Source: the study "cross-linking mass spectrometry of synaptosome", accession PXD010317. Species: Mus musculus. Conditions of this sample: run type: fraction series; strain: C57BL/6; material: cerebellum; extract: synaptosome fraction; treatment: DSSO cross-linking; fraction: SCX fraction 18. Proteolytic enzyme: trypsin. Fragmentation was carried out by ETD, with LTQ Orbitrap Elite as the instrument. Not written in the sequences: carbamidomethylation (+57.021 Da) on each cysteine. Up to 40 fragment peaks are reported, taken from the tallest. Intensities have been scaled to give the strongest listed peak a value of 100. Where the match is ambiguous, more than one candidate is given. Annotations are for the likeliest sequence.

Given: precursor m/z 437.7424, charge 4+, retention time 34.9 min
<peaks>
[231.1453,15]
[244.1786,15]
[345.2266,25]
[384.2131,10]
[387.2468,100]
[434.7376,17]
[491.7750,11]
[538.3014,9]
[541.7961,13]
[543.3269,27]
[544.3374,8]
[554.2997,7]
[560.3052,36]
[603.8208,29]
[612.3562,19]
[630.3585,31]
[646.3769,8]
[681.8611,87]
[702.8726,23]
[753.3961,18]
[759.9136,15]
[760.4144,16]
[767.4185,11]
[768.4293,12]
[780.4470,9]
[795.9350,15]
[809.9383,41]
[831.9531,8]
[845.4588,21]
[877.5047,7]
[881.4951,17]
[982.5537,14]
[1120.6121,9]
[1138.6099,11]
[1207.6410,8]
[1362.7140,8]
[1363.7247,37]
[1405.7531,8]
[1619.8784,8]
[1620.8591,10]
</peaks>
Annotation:
  231.1453 c3
  244.1786 z2
  345.2266 z3
  384.2131 z7²⁺
  387.2468 c4
  434.7376 z8²⁺
  491.7750 c10²⁺
  543.3269 z5
  544.3374 z5+H
  554.2997 z16³⁺
  560.3052 c11²⁺
  603.8208 c12²⁺
  612.3562 c6
  630.3585 z6
  646.3769 y6
  681.8611 z13²⁺
  702.8726 c14²⁺
  753.3961 c15²⁺
  759.9136 z14²⁺
  760.4144 z14²⁺ isotope
  767.4185 z7
  768.4293 z7+H
  780.4470 c8
  809.9383 c16²⁺
  881.4951 c9
  1138.6099 z11+H
  1362.7140 z13
  1363.7247 z13+H
First choice: AAARQPAPTTHSTPTIK [0.99]
Calculated monoisotopic mass: 1746.9377 Da | Precursor mass error: +1.6 ppm | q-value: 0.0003 | Protein match: HEAT repeat-containing protein 5B (Heatr5b, Q8C547) | Species: Mus musculus | Observed mass: 1746.940 Da | Residues the ladder does not order: Q5-P6, A7-P8, T13-P14